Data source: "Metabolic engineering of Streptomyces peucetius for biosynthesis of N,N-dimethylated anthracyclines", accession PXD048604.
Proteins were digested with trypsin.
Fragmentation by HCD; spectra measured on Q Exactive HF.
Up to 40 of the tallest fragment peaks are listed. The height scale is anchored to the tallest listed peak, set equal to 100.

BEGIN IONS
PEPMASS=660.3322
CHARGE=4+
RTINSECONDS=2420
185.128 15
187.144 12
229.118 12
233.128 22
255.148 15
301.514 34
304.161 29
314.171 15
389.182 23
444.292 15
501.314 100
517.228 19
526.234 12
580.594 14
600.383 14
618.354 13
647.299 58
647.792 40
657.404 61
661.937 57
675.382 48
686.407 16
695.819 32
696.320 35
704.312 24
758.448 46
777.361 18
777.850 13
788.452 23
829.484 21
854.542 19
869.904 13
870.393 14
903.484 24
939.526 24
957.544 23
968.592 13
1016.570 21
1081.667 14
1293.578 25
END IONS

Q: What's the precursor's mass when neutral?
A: Neutral mass = 4 × (m/z − 1.00728) = 2637.300 Da.

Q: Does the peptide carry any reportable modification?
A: Nope.

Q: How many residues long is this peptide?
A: Peptide length = 25 residues.

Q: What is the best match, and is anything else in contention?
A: VESHNHPSYIEPYQGAATGVGGIVR - almost certain

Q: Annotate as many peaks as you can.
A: b2+ = 229.118, int PYQ = 389.182, y4+ = 444.292, y5+ = 501.314, b9-H2O++ = 517.228, b9++ = 526.234, y6+ = 600.383, b11++ = 647.299, y7+ = 657.404, b12++ = 695.819, b12++ isotope = 696.320, b6+ = 704.312, y8+ = 758.448, b13++ = 777.361, y9+ = 829.484, b15++ = 869.904, b8-H2O+ = 870.393, y11-H2O+ = 939.526, y11+ = 957.544, b11+ = 1293.578

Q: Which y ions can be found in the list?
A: y4, y5, y6, y7, y8, y9 and y11.

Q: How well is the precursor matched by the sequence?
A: Referenced to the computed m/z of 660.3307, the error is +2.3 ppm.

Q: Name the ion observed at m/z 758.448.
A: The peak at m/z 758.448 belongs to y8+, i.e. the last 8 residues (TGVGGIVR), charge 1+.

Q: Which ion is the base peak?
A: For m/z 501.314, the assignment is y5+: the last 5 residues (GGIVR), charge 1+.